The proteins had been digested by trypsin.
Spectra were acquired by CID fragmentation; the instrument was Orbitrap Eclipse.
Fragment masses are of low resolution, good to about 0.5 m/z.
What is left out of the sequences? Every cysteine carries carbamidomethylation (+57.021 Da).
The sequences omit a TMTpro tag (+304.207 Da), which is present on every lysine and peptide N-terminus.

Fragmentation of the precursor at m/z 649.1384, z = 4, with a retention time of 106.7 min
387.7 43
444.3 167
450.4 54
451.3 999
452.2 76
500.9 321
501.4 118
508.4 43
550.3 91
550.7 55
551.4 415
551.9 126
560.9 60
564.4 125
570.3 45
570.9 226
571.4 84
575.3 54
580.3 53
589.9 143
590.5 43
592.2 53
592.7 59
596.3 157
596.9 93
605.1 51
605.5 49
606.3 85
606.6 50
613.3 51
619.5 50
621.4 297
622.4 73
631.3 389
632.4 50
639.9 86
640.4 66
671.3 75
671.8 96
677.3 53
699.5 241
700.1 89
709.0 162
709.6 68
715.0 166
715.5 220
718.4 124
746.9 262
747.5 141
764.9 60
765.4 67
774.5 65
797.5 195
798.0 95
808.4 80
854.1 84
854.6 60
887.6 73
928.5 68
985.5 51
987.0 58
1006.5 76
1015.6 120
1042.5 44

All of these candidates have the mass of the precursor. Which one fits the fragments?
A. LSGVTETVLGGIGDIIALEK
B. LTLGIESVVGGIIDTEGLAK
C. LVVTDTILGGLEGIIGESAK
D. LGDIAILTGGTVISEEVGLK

Option D, LGDIAILTGGTVISEEVGLK. Matched b and y ion counts: 3 for A, 2 for B, 3 for C and 11 for D.

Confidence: 0.99
Ions assigned: y1 451.3 | b8^2 551.4 | b7^2 500.9 | y3 621.4 | y12^2 746.9 | b12-H2O^2 699.5 | y13^2 797.5 | y8^2 589.9 | y2 564.4 | y11^2 718.4 | b18^2 1015.6 | y14^2 854.1 | y1+i 452.2 | y3+i 622.4 | b6 887.6 | b5 774.5 | b3 590.5